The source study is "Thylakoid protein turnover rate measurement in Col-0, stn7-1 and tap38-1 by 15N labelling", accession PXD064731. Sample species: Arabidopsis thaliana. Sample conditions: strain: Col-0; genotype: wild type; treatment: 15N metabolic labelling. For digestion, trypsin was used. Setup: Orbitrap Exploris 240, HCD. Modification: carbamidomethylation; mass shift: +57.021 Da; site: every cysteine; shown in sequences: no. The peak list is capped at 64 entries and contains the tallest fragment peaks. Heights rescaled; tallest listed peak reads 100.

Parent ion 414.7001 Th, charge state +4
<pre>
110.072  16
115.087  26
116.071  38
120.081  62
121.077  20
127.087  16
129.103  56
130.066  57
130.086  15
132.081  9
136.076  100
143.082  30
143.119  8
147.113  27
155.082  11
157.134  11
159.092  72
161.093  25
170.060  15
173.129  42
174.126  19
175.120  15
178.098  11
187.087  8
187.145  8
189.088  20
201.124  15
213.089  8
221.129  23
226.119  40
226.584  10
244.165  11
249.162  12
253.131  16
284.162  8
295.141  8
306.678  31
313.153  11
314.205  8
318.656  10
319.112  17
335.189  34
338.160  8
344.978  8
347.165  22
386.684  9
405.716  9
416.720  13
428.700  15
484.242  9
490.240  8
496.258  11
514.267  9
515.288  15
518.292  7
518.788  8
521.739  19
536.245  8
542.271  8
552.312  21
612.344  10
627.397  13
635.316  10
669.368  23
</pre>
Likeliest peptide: no confident match